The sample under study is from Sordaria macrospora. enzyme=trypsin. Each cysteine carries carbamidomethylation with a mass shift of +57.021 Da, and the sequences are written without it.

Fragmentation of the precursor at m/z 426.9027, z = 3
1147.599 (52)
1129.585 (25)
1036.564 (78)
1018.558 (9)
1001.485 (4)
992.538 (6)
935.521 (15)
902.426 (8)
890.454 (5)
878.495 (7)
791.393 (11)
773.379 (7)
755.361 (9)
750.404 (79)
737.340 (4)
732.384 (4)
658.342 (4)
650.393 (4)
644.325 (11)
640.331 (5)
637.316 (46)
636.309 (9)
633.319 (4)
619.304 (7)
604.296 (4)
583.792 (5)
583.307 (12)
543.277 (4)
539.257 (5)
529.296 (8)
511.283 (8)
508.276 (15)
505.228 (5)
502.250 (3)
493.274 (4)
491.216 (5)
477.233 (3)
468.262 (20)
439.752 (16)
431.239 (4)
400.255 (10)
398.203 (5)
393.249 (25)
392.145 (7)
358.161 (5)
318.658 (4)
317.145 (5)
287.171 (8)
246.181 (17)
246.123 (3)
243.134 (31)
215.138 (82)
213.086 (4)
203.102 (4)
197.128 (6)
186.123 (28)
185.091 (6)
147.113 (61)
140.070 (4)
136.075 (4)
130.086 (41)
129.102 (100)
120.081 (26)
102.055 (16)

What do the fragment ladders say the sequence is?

Precursor neutral mass is 1277.686 Da (m/z 426.9027, charge state 3+).

y series (read from the C-terminus; start 19.018, water plus a proton):
y1 147.113: +128.095 = K
y2 246.181: +99.068 = V
y3 393.249: +147.068 = F
y4 508.276: +115.027 = D
y5 637.316: +129.040 = E
y6 750.404: +113.088 = L/I
y7 878.495: +128.091 = K
y8 935.521: +57.026 = G
y9 1036.564: +101.043 = T
Interval from the last y ion to the full peptide (MH+): 242.13 = a gap that fits E + L/I, or K + N (order open)

b ions in order from the N-terminus, measured from a proton (1.007):
b2 243.134: +242.127 = a gap that fits E + L/I, or K + N (order open)
b? 529.296: +286.162 = a gap, left open

Partial sequence: {242.127}TGKLEDFVK. Each L may be isoleucine.

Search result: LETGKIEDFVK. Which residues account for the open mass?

Gap 242.127 -> LE (242.127)
Whole peptide: calculated 1277.687 Da, measured 1277.686.

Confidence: near certain
Peaks accounted for: 129.10 y1-18, 215.14 a2, 750.40 y6, 1036.56 y9, 147.11 y1, 1147.60 y10-18, 637.32 y5, 130.09 y1-17, 243.13 b2, 186.12 internal-GK, 120.08 imm. F, 393.25 y3, 468.26 y8^2, 246.18 y2, 102.06 imm. E, 439.75 y7^2, 508.28 y4, 935.52 y8, 583.31 y10^2, 400.26 internal-TGKI, 1018.56 y9-18, 287.17 internal-TGK, 529.30 b5, 511.28 b5-18, 392.15 internal-EDF, 619.30 y5-18, 878.50 y7, 197.13 y3^2, 358.16 internal-IED, 505.23 internal-IEDF, 491.22 internal-EDFV, 431.24 y7-17^2, 732.38 y6-18